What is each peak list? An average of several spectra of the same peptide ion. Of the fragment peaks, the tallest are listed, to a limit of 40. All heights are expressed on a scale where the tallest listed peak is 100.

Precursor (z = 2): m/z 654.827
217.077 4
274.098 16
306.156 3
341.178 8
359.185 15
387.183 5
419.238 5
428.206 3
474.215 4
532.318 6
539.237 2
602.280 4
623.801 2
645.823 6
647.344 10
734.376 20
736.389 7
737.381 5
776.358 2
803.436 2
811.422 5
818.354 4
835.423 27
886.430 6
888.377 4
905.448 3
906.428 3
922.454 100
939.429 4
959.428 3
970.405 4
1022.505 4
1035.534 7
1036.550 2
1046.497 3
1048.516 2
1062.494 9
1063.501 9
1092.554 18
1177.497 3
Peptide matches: {"TDGISTSDIIMR": 0.99}
Modified residues: none; Chemical formula: C53H93N15O21S; Monoisotopic mass: 1307.6391 Da; Matched intensity: 72%
Explained peaks:
y8 922.454
y7 835.423
y6 734.376
y10 1092.554
b3 274.098
y6-NH3(2+) 359.185
y5 647.344
y9 1035.534
precursor-H2O(2+) 645.823
y4 532.318
b4 387.183
y3 419.238
b2 217.077
b5 474.215
y2 306.156
y9 M+1 1036.550

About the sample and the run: The origin of the sample is Zea mays. The technique used to fragment the peptides was CID.